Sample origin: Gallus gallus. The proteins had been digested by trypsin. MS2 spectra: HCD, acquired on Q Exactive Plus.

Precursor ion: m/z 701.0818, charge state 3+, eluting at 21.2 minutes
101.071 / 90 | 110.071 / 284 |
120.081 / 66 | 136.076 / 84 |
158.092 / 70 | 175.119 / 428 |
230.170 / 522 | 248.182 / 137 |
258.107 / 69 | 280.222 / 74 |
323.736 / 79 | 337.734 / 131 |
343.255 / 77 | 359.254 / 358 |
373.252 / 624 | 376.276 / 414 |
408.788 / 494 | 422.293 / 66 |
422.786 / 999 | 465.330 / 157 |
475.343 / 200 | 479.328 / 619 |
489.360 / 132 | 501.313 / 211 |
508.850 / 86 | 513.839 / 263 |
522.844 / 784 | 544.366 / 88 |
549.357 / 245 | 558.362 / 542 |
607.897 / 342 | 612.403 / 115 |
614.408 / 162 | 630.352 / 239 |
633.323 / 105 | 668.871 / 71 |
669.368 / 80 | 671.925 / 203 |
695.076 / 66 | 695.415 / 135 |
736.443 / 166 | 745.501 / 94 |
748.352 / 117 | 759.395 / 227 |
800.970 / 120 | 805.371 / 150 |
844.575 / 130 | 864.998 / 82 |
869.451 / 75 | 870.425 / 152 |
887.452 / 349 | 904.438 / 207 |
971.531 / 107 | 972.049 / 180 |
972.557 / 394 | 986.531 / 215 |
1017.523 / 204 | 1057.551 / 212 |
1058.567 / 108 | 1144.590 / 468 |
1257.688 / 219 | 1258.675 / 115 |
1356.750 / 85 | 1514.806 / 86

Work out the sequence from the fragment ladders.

Precursor m/z 701.0818, charge 3+, neutral mass 2100.224 Da.

The y ladder begins at 19.018 (water plus a proton) and is read from the C-terminus:
y1 175.119: +156.101 = R
y3 373.252: +198.133 = maybe V + V
y4 501.313: +128.061 = Q
y5 630.352: +129.039 = E
y6 759.395: +129.043 = E
y7 887.452: +128.057 = Q
y8 986.531: +99.079 = V
y9 1057.551: +71.020 = A
y10 1144.590: +87.039 = S
y11 1257.688: +113.098 = L/I
y12 1356.750: +99.062 = V
y14 1514.806: +158.056 = maybe A + S, or G + T; order not shown
Delta (MH+ - last y): 586.42 = K(+229.16) with the terminal +229.16

b ions: N-terminus first, starting mass one proton (1.007):
b(n) 745.501: +744.494 = an unread stretch
b(n) 844.575: +99.074 = V

So far the sequence reads [TMT6plex]-K[TMT6plex][gap 158.056]VLSAVQEEQ[gap 198.133]R, with masses in place of the unread parts. I and L are not distinguished.

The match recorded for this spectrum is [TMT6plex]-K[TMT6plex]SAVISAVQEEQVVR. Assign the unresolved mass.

158.056 Da is SA, whose residues add up to 158.069.
198.133 Da is VV, whose residues add up to 198.137.
Its calculated mass is 2100.231 Da, and the precursor gives 2100.224.

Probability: 99%
Annotation: {"y(1)": 175.119, "y(3)": 373.252, "y(4)": 501.313, "y(5)": 630.352, "y(6)": 759.395, "y(7)": 887.452, "y(8)": 986.531, "y(9)": 1057.551, "y(10)": 1144.590, "y(11)": 1257.688, "y(12)": 1356.750, "y(14)": 1514.806, "b(2)^2+": 337.734, "b(3)": 745.501, "b(4)": 844.575, "b(4)^2+": 422.786, "b(5)^2+": 479.328, "b(6)^2+": 522.844, "b(7)^2+": 558.362, "b(8)^2+": 607.897, "b(9)^2+": 671.925, "b(10)^2+": 736.443, "b(11)^2+": 800.970, "b(12)^2+": 864.998, "y(1)-NH3": 158.092, "y(7)-H2O": 869.451, "y(7)-NH3": 870.425, "b(6)-H2O^2+": 513.839, "b(7)-H2O^2+": 549.357, "precursor-H2O^3+": 695.076, "precursor-NH3^3+": 695.415, "int QE": 258.107, "immonium Q": 101.071, "cleaved tag": 230.170}